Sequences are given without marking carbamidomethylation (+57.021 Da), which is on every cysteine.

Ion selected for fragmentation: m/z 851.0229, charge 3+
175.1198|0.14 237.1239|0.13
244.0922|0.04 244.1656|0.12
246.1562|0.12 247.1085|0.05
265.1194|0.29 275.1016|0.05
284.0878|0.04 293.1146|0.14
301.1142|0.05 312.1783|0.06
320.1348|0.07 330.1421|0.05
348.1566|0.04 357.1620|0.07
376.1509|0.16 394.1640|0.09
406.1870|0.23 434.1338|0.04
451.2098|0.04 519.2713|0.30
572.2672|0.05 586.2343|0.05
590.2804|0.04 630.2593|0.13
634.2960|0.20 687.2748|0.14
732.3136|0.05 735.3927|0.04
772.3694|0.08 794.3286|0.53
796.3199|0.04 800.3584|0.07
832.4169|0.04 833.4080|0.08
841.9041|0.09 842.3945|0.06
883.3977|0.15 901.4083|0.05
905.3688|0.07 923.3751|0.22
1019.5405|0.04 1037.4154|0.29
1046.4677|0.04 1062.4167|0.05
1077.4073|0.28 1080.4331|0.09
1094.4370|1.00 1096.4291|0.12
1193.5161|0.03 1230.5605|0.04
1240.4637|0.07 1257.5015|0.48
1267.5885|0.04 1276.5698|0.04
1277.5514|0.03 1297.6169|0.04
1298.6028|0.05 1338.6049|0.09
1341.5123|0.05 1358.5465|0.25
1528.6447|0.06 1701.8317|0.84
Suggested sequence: EYTPVCGTDGITYGNECDLCAR 0.99
Modified residues: only the fixed ones
Molecular formula: C104H159N29O40S3
Monoisotopic mass: 2550.0461 Da
Mass error: +0.3 ppm
Explained intensity: 66%
Source protein: Ovomucoid (spink2.4, A0A0R4IN12)
Residues: 38-59
Taxon: Danio rerio
Observed mass: 2550.047 Da
Ions assigned: 175.1198 (y1+); 246.1562 (y2+); 406.1870 (y3+); 519.2713 (y4+); 634.2960 (y5+); 794.3286 (y6+); 923.3751 (y7+); 1037.4154 (y8+); 1094.4370 (y9+); 1257.5015 (y10+); 1358.5465 (y11+); 1528.6447 (y13+); 293.1146 (b2+); 394.1640 (b3+); 590.2804 (b5+); 1080.4331 (b10+); 1193.5161 (b11+); 905.3688 (y7-H2O+); 1077.4073 (y9-NH3+); 1240.4637 (y10-NH3+); 1341.5123 (y11-NH3+); 275.1016 (b2-H2O+); 376.1509 (b3-H2O+); 572.2672 (b5-H2O+); 1062.4167 (b10-H2O+); 265.1194 (a2+); 244.0922 (internal NE); 301.1142 (internal GNE); 357.1620 (internal PVC); 434.1338 (internal CGTD); 630.2593 (internal PVCGTD)

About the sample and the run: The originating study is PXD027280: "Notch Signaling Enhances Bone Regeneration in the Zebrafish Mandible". The sample derives from Danio rerio. The sample: material: regenerating mandible tissue. Digestion protease: trypsin. What were the spectra measured on? Q Exactive HF. Where isotope peaks gave a fragment's charge, it was converted to its singly charged m/z.